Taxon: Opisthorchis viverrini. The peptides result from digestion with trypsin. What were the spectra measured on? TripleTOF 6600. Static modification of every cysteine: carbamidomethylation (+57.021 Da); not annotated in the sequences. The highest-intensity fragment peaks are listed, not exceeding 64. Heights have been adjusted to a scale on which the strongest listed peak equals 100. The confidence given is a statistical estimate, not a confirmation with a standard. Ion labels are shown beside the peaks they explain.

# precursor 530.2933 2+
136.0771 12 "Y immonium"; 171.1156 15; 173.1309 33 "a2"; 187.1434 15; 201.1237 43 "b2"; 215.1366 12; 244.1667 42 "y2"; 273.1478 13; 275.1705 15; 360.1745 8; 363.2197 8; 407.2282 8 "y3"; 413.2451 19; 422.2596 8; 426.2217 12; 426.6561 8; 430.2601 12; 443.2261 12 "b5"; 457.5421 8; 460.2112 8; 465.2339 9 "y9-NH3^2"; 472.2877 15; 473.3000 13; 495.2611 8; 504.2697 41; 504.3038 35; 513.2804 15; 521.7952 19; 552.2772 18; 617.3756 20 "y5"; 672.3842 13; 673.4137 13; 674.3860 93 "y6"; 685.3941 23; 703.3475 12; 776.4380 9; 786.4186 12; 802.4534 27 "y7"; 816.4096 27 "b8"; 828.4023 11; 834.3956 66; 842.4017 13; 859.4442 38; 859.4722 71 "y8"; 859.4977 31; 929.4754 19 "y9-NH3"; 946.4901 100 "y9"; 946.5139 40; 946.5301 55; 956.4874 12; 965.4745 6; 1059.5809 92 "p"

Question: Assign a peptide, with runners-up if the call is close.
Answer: ISGQGLPYPK - confident, 99%

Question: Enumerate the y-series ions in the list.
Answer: y2, y3, y5, y6, y7, y8 and y9.